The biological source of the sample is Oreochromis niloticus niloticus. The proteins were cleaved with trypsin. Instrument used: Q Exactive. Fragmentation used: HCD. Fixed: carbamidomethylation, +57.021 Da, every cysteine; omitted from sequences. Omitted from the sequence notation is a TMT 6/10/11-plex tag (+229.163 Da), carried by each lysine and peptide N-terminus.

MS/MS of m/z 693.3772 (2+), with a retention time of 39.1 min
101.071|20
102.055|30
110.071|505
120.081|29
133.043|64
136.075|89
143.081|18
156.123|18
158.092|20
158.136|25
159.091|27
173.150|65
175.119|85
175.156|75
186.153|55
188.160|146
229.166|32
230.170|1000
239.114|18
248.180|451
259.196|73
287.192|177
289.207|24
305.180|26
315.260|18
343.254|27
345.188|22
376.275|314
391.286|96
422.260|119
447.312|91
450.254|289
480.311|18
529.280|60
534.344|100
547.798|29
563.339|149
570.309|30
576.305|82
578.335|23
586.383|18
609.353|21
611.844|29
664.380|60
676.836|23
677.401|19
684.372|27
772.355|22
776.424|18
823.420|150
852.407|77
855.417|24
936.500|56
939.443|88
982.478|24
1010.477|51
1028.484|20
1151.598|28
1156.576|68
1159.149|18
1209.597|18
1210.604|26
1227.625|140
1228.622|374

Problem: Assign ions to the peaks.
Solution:
immonium E: 102.055
immonium C(cam): 133.043
immonium Y: 136.075
intact tag: 230.170
a1: 259.196
b1: 287.192
y1: 376.275
a2: 422.260
y2: 447.312
b2: 450.254
y3: 534.344
b3: 563.339
precursor-H2O 2+: 684.372
y5: 823.420
b5: 852.407
y6: 936.500
b6: 939.443
b7: 1010.477

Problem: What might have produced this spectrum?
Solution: GYLECSAK
Certainty: 98%
Could also be: -

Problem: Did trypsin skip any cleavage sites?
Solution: No site was missed.

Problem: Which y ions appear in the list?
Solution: y1, y2, y3, y5 and y6.

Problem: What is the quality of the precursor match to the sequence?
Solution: The calculated m/z equals 693.3786; accordingly, the error equals -2.0 ppm.